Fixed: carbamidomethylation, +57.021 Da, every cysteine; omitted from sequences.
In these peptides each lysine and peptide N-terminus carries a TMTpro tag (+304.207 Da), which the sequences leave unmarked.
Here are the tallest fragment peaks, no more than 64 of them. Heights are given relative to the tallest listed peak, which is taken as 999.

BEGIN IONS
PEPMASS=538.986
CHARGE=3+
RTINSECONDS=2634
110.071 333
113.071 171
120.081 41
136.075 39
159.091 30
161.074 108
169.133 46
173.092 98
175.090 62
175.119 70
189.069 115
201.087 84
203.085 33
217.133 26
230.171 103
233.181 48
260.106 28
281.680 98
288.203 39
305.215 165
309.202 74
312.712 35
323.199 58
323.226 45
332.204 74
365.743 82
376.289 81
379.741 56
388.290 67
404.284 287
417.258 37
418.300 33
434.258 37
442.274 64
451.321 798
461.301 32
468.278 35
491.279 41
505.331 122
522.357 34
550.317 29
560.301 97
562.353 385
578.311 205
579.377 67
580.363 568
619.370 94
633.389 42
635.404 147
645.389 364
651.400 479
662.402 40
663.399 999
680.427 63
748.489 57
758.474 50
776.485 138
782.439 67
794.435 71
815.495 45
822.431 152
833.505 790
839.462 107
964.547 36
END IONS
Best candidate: VTGTIGMAEK (secure, 99%)
Modified residues: only the fixed ones; Theoretical neutral mass: 1613.9308 Da; Intensity explained: 73%; Cleavages seen: 9 of 9; Protein match: Membrane-associated guanylate kinase, WW and PDZ domain-containing protein 3 (MAGI3, Q5TCQ9); Protein positions: 1470-1479; Taxon: Homo sapiens
Peak identities: [(451.321, "y1"), (580.363, "y2"), (651.400, "y3"), (782.439, "y4"), (839.462, "y5"), (404.284, "b1"), (505.331, "b2"), (562.353, "b3"), (663.399, "b4"), (776.485, "b5"), (833.505, "b6"), (964.547, "b7"), (281.680, "y2-H2O²⁺"), (633.389, "y3-H2O"), (822.431, "y5-NH3"), (645.389, "b4-H2O"), (758.474, "b5-H2O"), (815.495, "b6-H2O"), (376.289, "a1"), (635.404, "a4"), (748.489, "a5"), (161.074, "internal GM-CO"), (173.092, "internal AE-CO"), (175.090, "internal MA-CO"), (189.069, "internal GM"), (201.087, "internal AE"), (203.085, "internal MA"), (260.106, "internal GMA"), (305.215, "tag ion")]

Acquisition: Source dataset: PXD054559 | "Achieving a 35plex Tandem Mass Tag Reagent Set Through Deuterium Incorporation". The sample analysed here came from Homo sapiens. Sample conditions: material: cells. Digestion was done with trypsin. Fragmentation: HCD.